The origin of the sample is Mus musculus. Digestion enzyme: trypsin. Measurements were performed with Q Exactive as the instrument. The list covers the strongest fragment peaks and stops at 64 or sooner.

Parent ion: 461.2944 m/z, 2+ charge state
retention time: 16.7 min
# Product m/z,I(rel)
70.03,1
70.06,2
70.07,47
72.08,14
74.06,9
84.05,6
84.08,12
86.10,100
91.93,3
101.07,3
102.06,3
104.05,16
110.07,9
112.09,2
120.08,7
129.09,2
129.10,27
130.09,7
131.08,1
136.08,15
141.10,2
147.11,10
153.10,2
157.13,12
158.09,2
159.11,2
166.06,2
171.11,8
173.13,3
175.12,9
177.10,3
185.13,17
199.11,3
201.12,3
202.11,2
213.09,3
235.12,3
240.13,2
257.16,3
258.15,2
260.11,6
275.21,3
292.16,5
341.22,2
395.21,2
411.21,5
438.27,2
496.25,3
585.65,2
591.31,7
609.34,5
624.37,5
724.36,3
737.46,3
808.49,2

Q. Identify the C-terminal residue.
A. Lysine, symbol K.

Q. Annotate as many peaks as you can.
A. 72.08 is immonium V; 84.08 is immonium K-NH3; 86.10 is immonium L/I; 129.10 is y1-H2O; 130.09 is y1-NH3; 136.08 is immonium Y; 147.11 is y1; 157.13 is a2; 173.13 is internal LS-CO; 185.13 is b2; 201.12 is internal LS; 275.21 is y2; 292.16 is internal YK; 438.27 is y3; 624.37 is y5; 737.46 is y6; 808.49 is y7

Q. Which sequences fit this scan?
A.
1. IALSVYKK [near certain, 99%]

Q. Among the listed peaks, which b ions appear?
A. b2.

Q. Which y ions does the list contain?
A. y1, y2, y3, y5, y6 and y7.

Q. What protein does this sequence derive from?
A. Collagen alpha-1(V) chain (Col5a1, O88207), residues 168 to 175.